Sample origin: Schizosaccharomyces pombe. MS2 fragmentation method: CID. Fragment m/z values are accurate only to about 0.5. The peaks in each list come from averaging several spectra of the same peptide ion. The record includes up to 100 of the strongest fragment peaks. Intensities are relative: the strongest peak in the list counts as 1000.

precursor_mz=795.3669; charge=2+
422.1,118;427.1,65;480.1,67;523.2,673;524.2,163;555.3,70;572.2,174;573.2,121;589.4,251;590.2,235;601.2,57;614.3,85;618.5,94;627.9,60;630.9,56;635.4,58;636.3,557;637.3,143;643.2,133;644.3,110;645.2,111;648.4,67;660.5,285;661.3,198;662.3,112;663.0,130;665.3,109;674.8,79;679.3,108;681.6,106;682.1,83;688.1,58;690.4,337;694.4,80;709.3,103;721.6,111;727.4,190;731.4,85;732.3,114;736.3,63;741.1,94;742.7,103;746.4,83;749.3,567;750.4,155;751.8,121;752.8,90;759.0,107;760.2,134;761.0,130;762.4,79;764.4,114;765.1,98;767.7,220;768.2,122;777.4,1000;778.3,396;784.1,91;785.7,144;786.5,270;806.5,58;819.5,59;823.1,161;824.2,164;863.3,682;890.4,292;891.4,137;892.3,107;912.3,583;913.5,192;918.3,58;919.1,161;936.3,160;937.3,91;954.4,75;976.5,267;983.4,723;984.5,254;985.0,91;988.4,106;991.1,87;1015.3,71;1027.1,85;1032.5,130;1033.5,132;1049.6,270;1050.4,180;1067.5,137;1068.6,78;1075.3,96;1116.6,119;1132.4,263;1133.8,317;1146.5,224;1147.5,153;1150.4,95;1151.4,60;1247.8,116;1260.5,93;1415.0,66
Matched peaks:
y8	983.4
y4	523.2
y7	912.3
y6	749.3
y5	636.3
parent-H2O(2+)	786.5
y8 M+1	984.5
y9	1146.5
y4 M+1	524.2
b9-H2O	936.3
y6 M+1	750.4
y9 M+1	1147.5
y5 M+1	637.3
b10	1067.5
y3	422.1
y6-NH3	732.3
b11-H2O	1150.4
y10	1260.5
b10 M+1	1068.6
b9	954.4
b5-NH3	427.1
y10(2+)	630.9
What it could be:
1. GTGNNYAYLLTC[+57.0215]DK | 99%
Formula: C68H104N18O24S | Theoretical neutral mass: 1588.7192 Da | Bonds covered: 8 of 13 | Protein: Probable hydroxyacylglutathione hydrolase glo2 (glo2, Q9UT36) | Position in protein: 13-26 | Order not fixed by the main ion series: G1-N4, C12-K14